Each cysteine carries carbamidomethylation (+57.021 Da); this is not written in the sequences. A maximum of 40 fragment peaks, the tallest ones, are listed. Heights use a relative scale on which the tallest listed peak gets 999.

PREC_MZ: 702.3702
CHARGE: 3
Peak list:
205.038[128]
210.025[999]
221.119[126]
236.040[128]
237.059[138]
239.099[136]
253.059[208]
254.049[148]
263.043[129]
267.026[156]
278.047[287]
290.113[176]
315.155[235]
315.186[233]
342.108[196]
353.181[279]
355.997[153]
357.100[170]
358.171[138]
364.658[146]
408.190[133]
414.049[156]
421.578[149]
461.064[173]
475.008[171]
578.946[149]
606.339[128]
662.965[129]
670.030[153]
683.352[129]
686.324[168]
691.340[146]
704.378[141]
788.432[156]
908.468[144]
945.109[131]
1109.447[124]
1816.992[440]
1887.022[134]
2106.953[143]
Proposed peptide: SMAPSIIFIDEIDAIGKER (prob. 0.60)
Explained peaks: y7 788.432, y17 1887.022, b3 290.113

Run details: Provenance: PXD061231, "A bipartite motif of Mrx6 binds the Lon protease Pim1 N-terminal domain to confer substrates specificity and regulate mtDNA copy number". Sample organism: Saccharomyces cerevisiae. Recorded for this sample: material: mitochondria. Protease: trypsin. The instrument used was impact II. Peaks come from MaxQuant's processed lists, in which most multiply charged fragments are given as 1+.